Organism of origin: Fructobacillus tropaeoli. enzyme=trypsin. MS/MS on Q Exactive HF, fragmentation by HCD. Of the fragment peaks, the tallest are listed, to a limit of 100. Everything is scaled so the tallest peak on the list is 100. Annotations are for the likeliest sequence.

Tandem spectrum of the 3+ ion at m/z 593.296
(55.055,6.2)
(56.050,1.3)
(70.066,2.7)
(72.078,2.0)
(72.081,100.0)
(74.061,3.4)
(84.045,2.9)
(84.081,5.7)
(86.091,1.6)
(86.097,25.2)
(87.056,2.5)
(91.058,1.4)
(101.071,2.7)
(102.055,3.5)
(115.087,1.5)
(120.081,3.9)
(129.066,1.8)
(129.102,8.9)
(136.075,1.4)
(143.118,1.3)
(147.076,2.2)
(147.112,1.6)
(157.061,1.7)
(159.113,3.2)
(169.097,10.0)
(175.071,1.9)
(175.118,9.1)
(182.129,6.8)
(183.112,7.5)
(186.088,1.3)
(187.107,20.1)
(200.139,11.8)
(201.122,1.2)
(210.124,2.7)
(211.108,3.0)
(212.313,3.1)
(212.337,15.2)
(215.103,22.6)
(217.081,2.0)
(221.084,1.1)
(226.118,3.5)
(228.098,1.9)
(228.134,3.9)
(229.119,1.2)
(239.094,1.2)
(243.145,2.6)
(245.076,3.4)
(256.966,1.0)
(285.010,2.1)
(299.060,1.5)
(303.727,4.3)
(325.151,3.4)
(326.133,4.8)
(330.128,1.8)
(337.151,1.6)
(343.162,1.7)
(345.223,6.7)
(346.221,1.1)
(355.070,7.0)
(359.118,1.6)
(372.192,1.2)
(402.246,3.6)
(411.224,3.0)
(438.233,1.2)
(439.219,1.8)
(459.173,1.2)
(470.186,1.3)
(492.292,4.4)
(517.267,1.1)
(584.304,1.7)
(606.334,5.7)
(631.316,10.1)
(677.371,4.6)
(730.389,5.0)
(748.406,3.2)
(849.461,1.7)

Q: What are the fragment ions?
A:
175.12  y1+ +R
345.22  y3+ +GI
492.29  y4+ +F
606.33  y5+ +N
677.37  y6+ +A
748.41  y7+ +A
849.46  y8+ +T
215.10  b2+ +VD
187.11  a2+
186.09  AN internal
217.08  DE-CO internal
243.15  NK internal
245.08  DE internal
330.13  DVD internal
359.12  DEN internal
459.17  DVDE internal
72.08  imm. V
74.06  imm. T
84.05  imm. E-H2O
84.08  imm. K-NH3
86.10  imm. L/I
87.06  imm. N
102.06  imm. E
120.08  imm. F

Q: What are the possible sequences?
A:
  VDVDENKETAANFGIR - 99%

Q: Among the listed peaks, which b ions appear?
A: b2.